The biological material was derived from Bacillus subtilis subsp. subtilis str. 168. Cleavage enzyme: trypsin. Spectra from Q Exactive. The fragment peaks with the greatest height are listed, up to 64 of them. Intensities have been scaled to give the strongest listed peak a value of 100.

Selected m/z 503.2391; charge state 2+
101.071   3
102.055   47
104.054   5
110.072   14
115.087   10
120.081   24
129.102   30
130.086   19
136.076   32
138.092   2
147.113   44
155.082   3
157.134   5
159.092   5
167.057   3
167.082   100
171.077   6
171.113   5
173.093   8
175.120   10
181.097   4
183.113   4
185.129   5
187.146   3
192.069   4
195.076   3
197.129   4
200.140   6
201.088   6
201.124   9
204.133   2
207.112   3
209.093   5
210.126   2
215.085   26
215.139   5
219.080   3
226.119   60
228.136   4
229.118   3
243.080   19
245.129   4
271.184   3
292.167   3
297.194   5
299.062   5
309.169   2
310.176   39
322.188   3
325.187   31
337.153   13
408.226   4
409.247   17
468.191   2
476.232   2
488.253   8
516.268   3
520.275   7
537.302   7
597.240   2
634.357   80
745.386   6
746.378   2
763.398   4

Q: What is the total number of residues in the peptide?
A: Its length is 8 residues.

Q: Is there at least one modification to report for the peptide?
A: Yes. To report: cyclisation to pyroglutamate on the N-terminus.

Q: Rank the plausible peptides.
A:
- [Gln->pyro-Glu]-QMEPQVYK [99%]

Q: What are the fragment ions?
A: 101.071 = imm(Q), 102.055 = imm(E), 104.054 = imm(M), 129.102 = y1-H2O+, 130.086 = y1-NH3+, 136.076 = imm(Y), 147.113 = y1+, 215.085 = a2+, 243.080 = b2+, 292.167 = y2-H2O+, 309.169 = y5-NH3++, 310.176 = y2+, 325.187 = internal-PQV, 409.247 = y3+, 488.253 = internal-PQVY, 520.275 = y4-NH3+, 537.302 = y4+, 597.240 = b5+, 634.357 = y5+, 745.386 = y6-H2O+, 746.378 = y6-NH3+, 763.398 = y6+

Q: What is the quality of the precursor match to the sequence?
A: From the calculated m/z, 503.2391, an error of -0.1 ppm follows.

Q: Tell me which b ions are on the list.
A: b2 and b5.

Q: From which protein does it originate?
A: Uncharacterized protein YgxA (ygxA, Q04385), residues 181 to 188.

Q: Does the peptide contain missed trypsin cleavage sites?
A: It has none.